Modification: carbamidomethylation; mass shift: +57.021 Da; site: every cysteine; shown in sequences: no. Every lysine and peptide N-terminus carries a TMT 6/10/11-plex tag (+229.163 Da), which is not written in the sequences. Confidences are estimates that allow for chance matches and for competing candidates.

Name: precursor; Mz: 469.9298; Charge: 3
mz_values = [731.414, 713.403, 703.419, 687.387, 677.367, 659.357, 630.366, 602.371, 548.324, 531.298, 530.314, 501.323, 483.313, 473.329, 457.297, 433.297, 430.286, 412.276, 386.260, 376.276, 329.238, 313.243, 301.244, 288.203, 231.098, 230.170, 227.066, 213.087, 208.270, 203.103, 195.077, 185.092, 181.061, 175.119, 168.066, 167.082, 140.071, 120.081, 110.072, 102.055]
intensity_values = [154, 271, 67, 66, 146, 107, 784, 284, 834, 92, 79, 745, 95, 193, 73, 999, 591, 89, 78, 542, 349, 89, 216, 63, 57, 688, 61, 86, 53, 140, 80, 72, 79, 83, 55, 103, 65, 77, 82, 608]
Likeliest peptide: VTAETEN(deam)GK
ID confidence: 0.99
Other contenders: nothing close
Modified residues: deamidation on N7; Mass error: +1.2 ppm; Share of listed intensity explained: 87%; Neutral mass: 1406.768 Da; Order taken from the database: none
Interpreted peaks:
102.055,immonium E
203.103,int ET-28
213.087,int ET-18
230.170,intact tag
231.098,int ET
301.244,a1
329.238,b1
376.276,y1
412.276,b2-18
430.286,b2
433.297,y2
473.329,a3
483.313,b3-18
501.323,b3
530.314,y3-18
531.298,y3-17
548.324,y3
602.371,a4
630.366,b4
659.357,y4-18
677.367,y4
703.419,a5
713.403,b5-18
731.414,b5

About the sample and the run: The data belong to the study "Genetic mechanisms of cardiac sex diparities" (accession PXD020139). The analysed material came from Mus musculus. Experimental condition: material: heart; mixed conditions: sexes and strains or genotypes in one TMT set; fraction: 3. The protease here was trypsin. Which instrument and fragmentation? Q Exactive HF and HCD.